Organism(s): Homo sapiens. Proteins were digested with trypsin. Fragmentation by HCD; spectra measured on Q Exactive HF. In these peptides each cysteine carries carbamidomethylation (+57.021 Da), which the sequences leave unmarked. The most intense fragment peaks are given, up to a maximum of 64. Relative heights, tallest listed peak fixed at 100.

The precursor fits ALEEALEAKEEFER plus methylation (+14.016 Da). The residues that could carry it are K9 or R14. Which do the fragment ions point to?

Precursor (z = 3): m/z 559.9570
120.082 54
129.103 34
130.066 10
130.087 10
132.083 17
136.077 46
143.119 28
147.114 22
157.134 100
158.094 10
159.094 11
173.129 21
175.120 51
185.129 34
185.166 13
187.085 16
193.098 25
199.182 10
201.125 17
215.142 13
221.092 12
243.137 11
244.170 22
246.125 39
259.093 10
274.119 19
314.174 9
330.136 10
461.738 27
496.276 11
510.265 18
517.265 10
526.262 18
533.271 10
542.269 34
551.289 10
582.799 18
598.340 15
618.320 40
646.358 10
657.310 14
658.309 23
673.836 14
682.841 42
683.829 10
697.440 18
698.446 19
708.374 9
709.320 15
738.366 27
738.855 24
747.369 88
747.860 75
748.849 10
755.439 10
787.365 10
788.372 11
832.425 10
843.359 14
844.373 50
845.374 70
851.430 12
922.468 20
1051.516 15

Ion evidence (y1 at 175.120 and y5 at 709.320) fits K9, not R14. The modified site is K9, giving ALEEALEAK(me)EEFER.

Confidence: probable
Ion assignments: a2 (157.13), y12²⁺ (747.37), imm F (120.08), y1 (175.12), y11²⁺ (682.84), y10²⁺ (618.32), b2 (185.13), b7-H2O (738.37), y7²⁺ (461.74), y12-NH3²⁺ (738.86), y7 (922.47), y9²⁺ (582.80), y8²⁺ (526.26), y5 (709.32), y8 (1051.52), y11-H2O²⁺ (673.84), int. LE-CO (215.14), y6 (851.43), int. LE (243.14), int. EE (259.09), y1-NH3 (158.09), b3 (314.17)